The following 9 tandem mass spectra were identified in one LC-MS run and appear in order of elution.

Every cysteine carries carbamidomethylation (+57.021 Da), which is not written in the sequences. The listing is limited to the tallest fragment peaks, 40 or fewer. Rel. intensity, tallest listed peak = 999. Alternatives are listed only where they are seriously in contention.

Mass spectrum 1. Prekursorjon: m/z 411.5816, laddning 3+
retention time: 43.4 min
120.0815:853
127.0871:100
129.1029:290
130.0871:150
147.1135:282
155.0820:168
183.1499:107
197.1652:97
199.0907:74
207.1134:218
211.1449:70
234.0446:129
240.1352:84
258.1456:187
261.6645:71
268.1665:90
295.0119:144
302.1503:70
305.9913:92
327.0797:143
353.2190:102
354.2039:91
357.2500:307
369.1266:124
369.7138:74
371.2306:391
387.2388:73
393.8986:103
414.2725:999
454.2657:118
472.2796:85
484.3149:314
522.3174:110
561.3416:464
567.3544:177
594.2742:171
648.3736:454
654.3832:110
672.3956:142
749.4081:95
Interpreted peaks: 147.11 is y1 +K, 357.25 is y3 +PL, 414.27 is y4 +G, 561.34 is y5 +F, 648.37 is y6 +S, 258.15 is b2 +KE, 371.23 is b3 +L, 484.31 is b4 +L, 672.40 is b6 +TS, 129.10 is y1-18, 130.09 is y1-17, 240.14 is b2-18, 353.22 is b3-18, 354.20 is b3-17, 567.35 is b5-18, 654.38 is b6-18, 127.09 is internal GP-28, 155.08 is internal GP, 183.15 is internal PL-28, 211.14 is internal PL, 268.17 is internal GPL, 302.15 is internal FGP, 120.08 is F immonium
Shortlist:
* KELLTSFGPLK [0.99]
Intensity explained: 76%
Bonds covered: 8 of 10
Protein match: Splicing factor U2AF 65 kDa subunit (U2AF2, P26368)
Organism: Homo sapiens

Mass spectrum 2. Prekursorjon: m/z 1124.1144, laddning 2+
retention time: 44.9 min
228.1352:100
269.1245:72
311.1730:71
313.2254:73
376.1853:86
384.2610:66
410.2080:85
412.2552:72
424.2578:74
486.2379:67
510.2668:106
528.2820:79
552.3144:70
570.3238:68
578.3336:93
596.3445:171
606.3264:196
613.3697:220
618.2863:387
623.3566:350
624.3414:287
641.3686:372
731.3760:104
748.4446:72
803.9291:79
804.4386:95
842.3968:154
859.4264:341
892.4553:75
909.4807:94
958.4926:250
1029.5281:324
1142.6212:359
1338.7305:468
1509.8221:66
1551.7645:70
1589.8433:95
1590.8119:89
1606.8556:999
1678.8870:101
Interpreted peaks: 376.19 is y3 +DKN, 618.29 is y5 +NQ, 731.38 is y6 +I, 859.43 is y7 +Q, 958.49 is y8 +V, 1029.53 is y9 +A, 1142.62 is y10 +L, 1338.73 is y12 +PV, 1509.82 is y14 +GN, 1606.86 is y15 +P, 803.93 is y15^2, 228.14 is b3 +LGG, 570.32 is b6 +LTQ, 641.37 is b7 +A, 909.48 is b10 +PGN, 486.24 is y4-18, 842.40 is y7-17, 1589.84 is y15-17, 424.26 is b5-18, 552.31 is b6-18, 623.36 is b7-18, 624.34 is b7-17, 892.46 is b10-17, 613.37 is a7, 269.12 is internal PGN, 311.17 is internal NPV, 412.26 is internal LAVQ, 578.33 is internal PGNPVL
Shortlist:
* LGGLTQAPGNPVLAVQINQDKN [0.99]
Intensity explained: 83%
Bonds covered: 12 of 21
Protein match: Splicing factor U2AF 65 kDa subunit (U2AF2, P26368)
Organism: Homo sapiens

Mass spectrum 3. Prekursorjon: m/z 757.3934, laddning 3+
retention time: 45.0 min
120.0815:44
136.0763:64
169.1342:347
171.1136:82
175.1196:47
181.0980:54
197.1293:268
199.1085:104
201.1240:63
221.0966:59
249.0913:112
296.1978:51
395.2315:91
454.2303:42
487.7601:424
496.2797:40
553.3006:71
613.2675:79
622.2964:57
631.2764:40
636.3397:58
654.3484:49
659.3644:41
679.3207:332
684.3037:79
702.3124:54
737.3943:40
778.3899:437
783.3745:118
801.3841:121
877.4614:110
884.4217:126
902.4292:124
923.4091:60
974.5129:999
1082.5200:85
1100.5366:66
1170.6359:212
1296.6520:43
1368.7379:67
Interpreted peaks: 175.12 is y1 +R, 622.30 is y5, 679.32 is y6 +G, 778.39 is y7 +V, 877.46 is y8 +V, 974.51 is y9 +P, 487.76 is y9^2, 1170.64 is y11 +PV, 636.34 is y12^2 +T, 1368.74 is y13 +P, 249.09 is b2 +M[Oxidation]T, 631.28 is b6, 702.31 is b7 +A, 801.38 is b8 +V, 902.43 is b9 +T, 1100.54 is b11 +PT, 1296.65 is b13 +PV, 613.27 is b6-18, 684.30 is b7-18, 783.37 is b8-18, 884.42 is b9-18, 1082.52 is b11-18, 221.10 is a2, 169.13 is internal PV-28, 171.11 is internal GL, 181.10 is internal TP-18, 197.13 is internal PV, 199.11 is internal TP, 201.12 is internal VT, 296.20 is internal VPV, 395.23 is internal PTPV, 454.23 is internal PDGLA, 553.30 is internal PDGLAV
Shortlist:
* M[Oxidation]TPDGLAVTPTPVPVVGSQMTR [0.99]
Intensity explained: 94%
Bonds covered: 13 of 21
Protein match: Splicing factor U2AF 65 kDa subunit (U2AF2, P26368)
Organism: Homo sapiens

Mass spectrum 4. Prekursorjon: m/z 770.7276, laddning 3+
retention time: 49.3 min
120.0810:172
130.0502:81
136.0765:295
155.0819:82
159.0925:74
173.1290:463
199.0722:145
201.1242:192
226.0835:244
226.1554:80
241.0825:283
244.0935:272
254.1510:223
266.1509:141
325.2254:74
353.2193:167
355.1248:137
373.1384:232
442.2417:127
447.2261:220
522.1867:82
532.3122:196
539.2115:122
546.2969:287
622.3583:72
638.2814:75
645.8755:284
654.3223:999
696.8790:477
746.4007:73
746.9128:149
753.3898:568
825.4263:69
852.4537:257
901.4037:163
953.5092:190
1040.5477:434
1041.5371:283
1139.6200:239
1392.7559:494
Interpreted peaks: 442.24 is y4, 654.32 is y6 +PD, 753.39 is y7 +V, 852.45 is y8 +V, 953.51 is y9 +T, 1040.55 is y10 +S, 1139.62 is y11 +V, 1392.76 is y14 +PGV, 696.88 is y14^2, 130.05 is b1 +[Acetyl]-S, 373.14 is b3 +EN, 241.08 is b2-18, 355.12 is b3-18, 539.21 is b5-18, 638.28 is b6-18, 901.40 is b8-17, 155.08 is internal PG, 173.13 is internal TV-28, 201.12 is internal TV, 226.08 is internal EN-18, 244.09 is internal EN, 254.15 is internal VPG, 353.22 is internal VPGV, 447.23 is internal PSVY, 546.30 is internal PSVYV, 136.08 is Y immonium
Shortlist:
* [Acetyl]-SENPSVYVPGVVSTVVPDSAHK [0.99]
Intensity explained: 79%
Bonds covered: 10 of 21
Protein match: Splicing factor U2AF 65 kDa subunit (U2AF2, P26368)
Organism: Homo sapiens

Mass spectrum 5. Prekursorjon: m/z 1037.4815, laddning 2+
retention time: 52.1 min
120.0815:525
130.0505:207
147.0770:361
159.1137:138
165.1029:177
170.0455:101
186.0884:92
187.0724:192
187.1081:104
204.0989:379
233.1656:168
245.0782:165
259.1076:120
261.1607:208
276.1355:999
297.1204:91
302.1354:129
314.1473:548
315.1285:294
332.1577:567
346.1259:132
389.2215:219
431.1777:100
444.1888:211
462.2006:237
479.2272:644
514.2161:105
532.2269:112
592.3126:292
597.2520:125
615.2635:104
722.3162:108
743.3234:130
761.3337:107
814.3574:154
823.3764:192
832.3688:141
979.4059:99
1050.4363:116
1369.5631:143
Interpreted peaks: 147.08 is y1 +Q, 204.10 is y2 +G, 332.16 is y3 +Q, 479.23 is y4 +F, 592.31 is y5 +I, 187.11 is b2 +SV, 302.14 is b3 +D, 431.18 is b4 +E, 532.23 is b5 +T, 761.33 is b7 +TQ, 832.37 is b8 +A, 979.41 is b9 +M[Oxidation], 1050.44 is b10 +A, 1369.56 is b13 +FDG, 130.05 is y1-17, 186.09 is y2-18, 187.07 is y2-17, 314.15 is y3-18, 315.13 is y3-17, 462.20 is y4-17, 514.22 is b5-18, 615.26 is b6-18, 743.32 is b7-18, 814.36 is b8-18, 159.11 is a2, 233.17 is internal IF-28, 245.08 is internal DE, 261.16 is internal IF, 276.14 is internal FQ, 346.13 is internal DET, 389.22 is internal IFQ, 120.08 is F immonium
Shortlist:
* SVDETTQAM[Oxidation]AFDGIIFQGQ [0.99]
Intensity explained: 88%
Bonds covered: 14 of 18
Protein match: Splicing factor U2AF 65 kDa subunit (U2AF2, P26368)
Organism: Homo sapiens

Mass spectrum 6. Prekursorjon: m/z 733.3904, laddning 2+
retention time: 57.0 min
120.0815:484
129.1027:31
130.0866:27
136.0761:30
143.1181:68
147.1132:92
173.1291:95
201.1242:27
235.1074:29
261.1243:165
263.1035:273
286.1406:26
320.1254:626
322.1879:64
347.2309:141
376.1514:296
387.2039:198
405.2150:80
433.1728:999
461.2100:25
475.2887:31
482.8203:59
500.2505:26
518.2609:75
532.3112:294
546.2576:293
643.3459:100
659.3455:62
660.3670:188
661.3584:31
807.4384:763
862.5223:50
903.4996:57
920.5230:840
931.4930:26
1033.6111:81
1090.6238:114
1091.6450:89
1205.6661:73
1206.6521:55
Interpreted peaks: 147.11 is y1 +K, 347.23 is y3 +SL, 475.29 is y4 +Q, 532.31 is y5 +G, 660.37 is y6 +Q, 807.44 is y7 +F, 920.52 is y8 +I, 1033.61 is y9 +I, 1090.62 is y10 +G, 1205.67 is y11 +D, 261.12 is b2 +[Acetyl]-AF, 376.15 is b3 +D, 433.17 is b4 +G, 546.26 is b5 +I, 659.35 is b6 +I, 129.10 is y1-18, 130.09 is y1-17, 643.35 is y6-17, 903.50 is y8-17, 518.26 is a5, 173.13 is internal SL-28, 201.12 is internal SL, 235.11 is internal FD-28, 263.10 is internal FD, 286.14 is internal DGI, 320.13 is internal FDG, 120.08 is F immonium
Shortlist:
* [Acetyl]-AFDGIIFQGQSLK [0.99]
Intensity explained: 89%
Bonds covered: 10 of 12
Protein match: Splicing factor U2AF 65 kDa subunit (U2AF2, P26368)
Organism: Homo sapiens

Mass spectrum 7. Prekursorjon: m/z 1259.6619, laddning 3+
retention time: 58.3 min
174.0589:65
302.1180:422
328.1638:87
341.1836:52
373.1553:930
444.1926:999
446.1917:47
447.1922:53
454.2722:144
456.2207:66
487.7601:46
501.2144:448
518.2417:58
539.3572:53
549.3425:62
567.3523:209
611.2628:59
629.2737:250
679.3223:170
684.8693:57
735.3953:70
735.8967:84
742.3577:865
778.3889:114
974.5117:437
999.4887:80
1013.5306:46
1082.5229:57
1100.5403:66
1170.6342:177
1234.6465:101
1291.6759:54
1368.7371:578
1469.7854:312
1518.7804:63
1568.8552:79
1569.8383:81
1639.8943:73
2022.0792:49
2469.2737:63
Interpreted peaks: 679.32 is y6, 778.39 is y7 +V, 974.51 is y9 +PV, 487.76 is y9^2, 1170.63 is y11 +PV, 1368.74 is y13 +PT, 684.87 is y13^2, 1469.79 is y14 +T, 735.40 is y14^2, 1568.86 is y15 +V, 1639.89 is y16 +A, 2022.08 is y20, 1234.65 is y24^2, 518.24 is y4-17, 328.16 is internal QAAG, 341.18 is internal PATA, 447.19 is internal PTM[Oxidation]T, 549.34 is internal PVPVVG, 567.35 is internal PATALL, 735.90 is y14^2 M+1
Shortlist:
* [Carbamyl]-MQAAGQIPATALLPTM[Oxidation]TPDGLAVTPTPVPVVGSQMTR [0.85]
* [Carbamyl]-M[Oxidation]QAAGQIPATALLPTMTPDGLAVTPTPVPVVGSQMTR [0.05]
The peaks do not settle the modification site.
Intensity explained: 37%
Bonds covered: 10 of 36
Protein match: Splicing factor U2AF 65 kDa subunit (U2AF2, P26368)
Organism: Homo sapiens

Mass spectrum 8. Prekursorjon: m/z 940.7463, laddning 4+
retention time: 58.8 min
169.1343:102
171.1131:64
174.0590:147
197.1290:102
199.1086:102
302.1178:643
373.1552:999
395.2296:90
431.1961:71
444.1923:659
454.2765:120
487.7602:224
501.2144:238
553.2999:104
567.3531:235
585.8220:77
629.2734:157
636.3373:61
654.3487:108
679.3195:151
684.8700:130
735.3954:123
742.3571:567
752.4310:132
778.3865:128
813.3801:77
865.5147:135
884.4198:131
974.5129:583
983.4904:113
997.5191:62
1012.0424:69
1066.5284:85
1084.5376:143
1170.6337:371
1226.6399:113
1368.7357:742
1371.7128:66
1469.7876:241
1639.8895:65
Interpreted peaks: 679.32 is y6, 778.39 is y7 +V, 974.51 is y9 +PV, 487.76 is y9^2, 1170.63 is y11 +PV, 585.82 is y11^2, 1368.74 is y13 +PT, 684.87 is y13^2, 1469.79 is y14 +T, 735.40 is y14^2, 1639.89 is y16 +AV, 1226.64 is y24^2, 174.06 is b1 +[Acetyl]-M, 302.12 is b2 +Q, 373.16 is b3 +A, 444.19 is b4 +A, 501.21 is b5 +G, 629.27 is b6 +Q, 742.36 is b7 +I, 169.13 is internal PV-28, 171.11 is internal GL, 197.13 is internal PV, 199.11 is internal PT, 395.23 is internal PTPV, 431.20 is internal PTMT, 553.30 is internal PDGLAV, 567.35 is internal PATALL
Shortlist:
* [Acetyl]-MQAAGQIPATALLPTMTPDGLAVTPTPVPVVGSQMTR [0.90]
Intensity explained: 85%
Bonds covered: 15 of 36
Protein match: Splicing factor U2AF 65 kDa subunit (U2AF2, P26368)
Organism: Homo sapiens

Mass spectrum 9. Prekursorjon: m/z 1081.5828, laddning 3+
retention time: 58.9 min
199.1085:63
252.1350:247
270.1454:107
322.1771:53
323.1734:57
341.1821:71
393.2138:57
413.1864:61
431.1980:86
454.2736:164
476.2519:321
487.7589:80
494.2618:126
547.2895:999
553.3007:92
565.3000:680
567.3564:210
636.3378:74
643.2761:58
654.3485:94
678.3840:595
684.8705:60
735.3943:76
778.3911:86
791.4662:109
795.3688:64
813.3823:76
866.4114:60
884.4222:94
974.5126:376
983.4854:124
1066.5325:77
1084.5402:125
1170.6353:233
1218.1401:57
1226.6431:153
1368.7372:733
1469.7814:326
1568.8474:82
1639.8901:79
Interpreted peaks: 778.39 is y7, 974.51 is y9 +PV, 487.76 is y9^2, 1170.64 is y11 +PV, 636.34 is y12^2 +T, 1368.74 is y13 +P, 684.87 is y13^2, 1469.78 is y14 +T, 735.39 is y14^2, 1568.85 is y15 +V, 1639.89 is y16 +A, 1226.64 is y24^2, 322.18 is b3 +[Gln->pyro-Glu]-QIP, 393.21 is b4 +A, 494.26 is b5 +T, 565.30 is b6 +A, 678.38 is b7 +L, 791.47 is b8 +L, 476.25 is b5-18, 547.29 is b6-18, 199.11 is internal PT, 252.14 is internal PAT-18, 270.15 is internal PAT, 341.18 is internal PATA, 431.20 is internal PTMT, 553.30 is internal PDGLAV, 643.28 is internal PTMTPD
Shortlist:
* [Gln->pyro-Glu]-QIPATALLPTMTPDGLAVTPTPVPVVGSQMTR [0.90]
Intensity explained: 83%
Bonds covered: 14 of 31
Protein match: Splicing factor U2AF 65 kDa subunit (U2AF2, P26368)
Organism: Homo sapiens

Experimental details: Source organism: Homo sapiens. Dissociation method: HCD.